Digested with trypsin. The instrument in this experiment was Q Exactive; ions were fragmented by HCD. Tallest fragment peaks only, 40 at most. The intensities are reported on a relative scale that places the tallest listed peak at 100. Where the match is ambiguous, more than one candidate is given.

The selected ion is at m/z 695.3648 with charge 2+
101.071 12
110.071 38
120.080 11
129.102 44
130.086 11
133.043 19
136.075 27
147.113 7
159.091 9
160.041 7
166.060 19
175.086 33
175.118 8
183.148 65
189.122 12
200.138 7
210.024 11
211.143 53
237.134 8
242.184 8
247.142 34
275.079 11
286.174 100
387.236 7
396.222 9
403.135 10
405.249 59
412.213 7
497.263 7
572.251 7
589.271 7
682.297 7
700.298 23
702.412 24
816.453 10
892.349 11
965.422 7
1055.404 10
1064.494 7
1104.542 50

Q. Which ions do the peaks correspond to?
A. y2 at 189.12, y3 at 286.17, b2 at 242.18, b3 at 405.25, b6 at 702.41, b7 at 816.45, b9 at 1104.54, y4-H2O at 396.22, b3-H2O at 387.24, internal NC(+57.02)Q at 403.14, internal PTVN at 412.21, internal PTVNC(+57.02)Q at 700.30, immonium Q at 101.07, immonium C(cam) at 133.04, immonium Y at 136.08

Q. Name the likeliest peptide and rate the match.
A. KIYPTVNC(+57.02)QPLG
Conf.: 0.99

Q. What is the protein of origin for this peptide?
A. Kininogen-1 (KNG1, P01042), residues 363 to 374.

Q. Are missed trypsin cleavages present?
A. 1, namely after K1.

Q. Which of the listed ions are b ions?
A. b2, b3, b6, b7 and b9.